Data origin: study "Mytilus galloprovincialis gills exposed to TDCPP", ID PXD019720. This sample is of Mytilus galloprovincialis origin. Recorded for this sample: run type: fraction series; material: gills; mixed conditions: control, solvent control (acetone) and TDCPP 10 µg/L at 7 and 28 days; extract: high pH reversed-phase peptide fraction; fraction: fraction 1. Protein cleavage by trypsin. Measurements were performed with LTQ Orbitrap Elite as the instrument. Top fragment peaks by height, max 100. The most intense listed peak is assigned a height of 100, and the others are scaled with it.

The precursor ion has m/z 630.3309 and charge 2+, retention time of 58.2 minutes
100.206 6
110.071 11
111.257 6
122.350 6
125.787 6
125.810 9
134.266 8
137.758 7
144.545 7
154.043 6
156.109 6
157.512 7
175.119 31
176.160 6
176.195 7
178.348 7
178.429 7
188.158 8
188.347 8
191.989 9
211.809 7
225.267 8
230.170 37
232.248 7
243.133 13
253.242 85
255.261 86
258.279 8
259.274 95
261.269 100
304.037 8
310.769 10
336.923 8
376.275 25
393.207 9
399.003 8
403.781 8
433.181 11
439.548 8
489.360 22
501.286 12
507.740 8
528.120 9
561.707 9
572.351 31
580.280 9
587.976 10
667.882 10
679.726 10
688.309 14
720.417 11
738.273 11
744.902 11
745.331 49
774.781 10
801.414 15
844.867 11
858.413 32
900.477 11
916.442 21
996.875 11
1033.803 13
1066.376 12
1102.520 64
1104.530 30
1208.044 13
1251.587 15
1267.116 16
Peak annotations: {"175.12": "y1", "572.35": "y5", "801.41": "y7", "916.44": "y8", "688.31": "b4", "745.33": "b5", "858.41": "b6", "230.17": "cleaved tag"}
Top candidate: (tmt)-NDNDGLINR
P(correct): 98%
Modified residues: a TMT 6/10/11-plex tag on the N-terminus
Chemical formula: C48[13C]4H87N16[15N]O19
Calculated monoisotopic mass: 1258.6469 Da
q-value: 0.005
Organism: Mytilus galloprovincialis
Measured neutral mass: 1258.647 Da